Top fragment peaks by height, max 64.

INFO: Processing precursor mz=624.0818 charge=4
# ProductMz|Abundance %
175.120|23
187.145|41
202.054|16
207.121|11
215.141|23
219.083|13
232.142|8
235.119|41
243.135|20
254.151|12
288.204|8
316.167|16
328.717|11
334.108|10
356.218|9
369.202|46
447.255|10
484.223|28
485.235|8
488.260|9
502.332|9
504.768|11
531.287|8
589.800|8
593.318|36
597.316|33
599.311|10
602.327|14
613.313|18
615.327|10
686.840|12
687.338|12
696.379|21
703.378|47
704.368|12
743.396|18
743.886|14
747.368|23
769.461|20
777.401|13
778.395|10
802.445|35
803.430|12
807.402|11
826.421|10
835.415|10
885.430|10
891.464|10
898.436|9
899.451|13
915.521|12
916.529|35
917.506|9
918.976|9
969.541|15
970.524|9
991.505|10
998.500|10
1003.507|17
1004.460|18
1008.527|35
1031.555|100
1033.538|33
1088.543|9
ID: PGVPHPDIQFHFLPSQVIDHGR
Confidence in the match: 0.99
Mods: none
Molecular formula: C115H169N33O30
Theoretical neutral mass: 2492.2713 Da
Bonds covered: 13 of 21
Source protein: Choline dehydrogenase, mitochondrial (CHDH, Q8NE62)
Protein's organism: Homo sapiens
Order not shown by the fragments: P1-V3, P4-H5, P6-F10, P14-S15
Identified fragments:
mz,ion
175.120,y1
232.142,y2
254.151,b3
369.202,y3
484.223,y4
488.260,b5
504.768,y9 2+
597.316,y5
613.313,b11 2+
686.840,b12 2+
687.338,b12 2+ M+1
696.379,y6
703.378,y12 2+
743.396,b13 2+
807.402,y7-NH3
826.421,b15-H2O 2+
835.415,b15 2+
899.451,b16 2+
991.505,y9-NH3
1003.507,y17 2+
1008.527,y9
1088.543,b10

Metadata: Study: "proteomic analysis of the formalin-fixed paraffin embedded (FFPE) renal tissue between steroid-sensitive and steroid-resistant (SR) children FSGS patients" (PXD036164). Sampled organism(s): Homo sapiens. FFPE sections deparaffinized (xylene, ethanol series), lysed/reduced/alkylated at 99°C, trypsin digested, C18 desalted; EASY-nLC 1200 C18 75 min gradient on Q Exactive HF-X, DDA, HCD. Experimental condition: material: kidney biopsy, formalin-fixed paraffin-embedded; clinical group: focal segmental glomerulosclerosis (children). The protease here was trypsin. These are HCD spectra.